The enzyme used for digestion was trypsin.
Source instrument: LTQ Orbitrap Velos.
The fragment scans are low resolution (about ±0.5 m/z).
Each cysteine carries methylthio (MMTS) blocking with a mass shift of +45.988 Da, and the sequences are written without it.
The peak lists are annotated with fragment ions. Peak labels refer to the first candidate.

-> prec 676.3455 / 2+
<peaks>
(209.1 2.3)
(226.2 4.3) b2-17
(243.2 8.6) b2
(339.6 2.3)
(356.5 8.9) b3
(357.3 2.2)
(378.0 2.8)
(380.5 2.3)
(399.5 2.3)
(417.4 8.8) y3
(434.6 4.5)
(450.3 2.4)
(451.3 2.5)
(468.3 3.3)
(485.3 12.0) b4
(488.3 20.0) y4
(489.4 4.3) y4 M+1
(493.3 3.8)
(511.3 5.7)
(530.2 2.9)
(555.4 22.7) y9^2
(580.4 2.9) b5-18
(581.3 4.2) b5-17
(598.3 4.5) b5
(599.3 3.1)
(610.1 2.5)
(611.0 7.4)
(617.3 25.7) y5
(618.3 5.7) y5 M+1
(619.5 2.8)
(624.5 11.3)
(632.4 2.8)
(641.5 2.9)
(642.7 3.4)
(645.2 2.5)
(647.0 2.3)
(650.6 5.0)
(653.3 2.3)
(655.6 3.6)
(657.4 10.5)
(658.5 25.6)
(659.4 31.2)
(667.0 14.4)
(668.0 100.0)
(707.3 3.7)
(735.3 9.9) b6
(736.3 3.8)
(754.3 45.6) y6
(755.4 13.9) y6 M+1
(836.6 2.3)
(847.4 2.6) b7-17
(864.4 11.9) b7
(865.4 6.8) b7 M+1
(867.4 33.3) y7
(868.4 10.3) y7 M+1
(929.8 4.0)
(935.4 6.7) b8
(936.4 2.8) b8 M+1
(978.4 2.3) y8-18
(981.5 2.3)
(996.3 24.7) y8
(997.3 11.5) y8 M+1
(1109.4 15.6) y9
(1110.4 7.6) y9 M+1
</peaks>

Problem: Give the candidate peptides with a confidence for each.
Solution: NQLELHEANQR (0.90)

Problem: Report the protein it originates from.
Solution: Uncharacterized protein (BEMITA_LOCUS10834, A0A9P0AFZ0), residues 1513 to 1523.

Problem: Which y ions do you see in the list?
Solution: y3, y4, y5, y6, y7, y8 and y9.

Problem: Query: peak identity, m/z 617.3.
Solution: The identity of the m/z 617.3 peak is y5: the last 5 residues (EANQR), charge 1+.

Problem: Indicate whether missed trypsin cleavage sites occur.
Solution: No missed sites.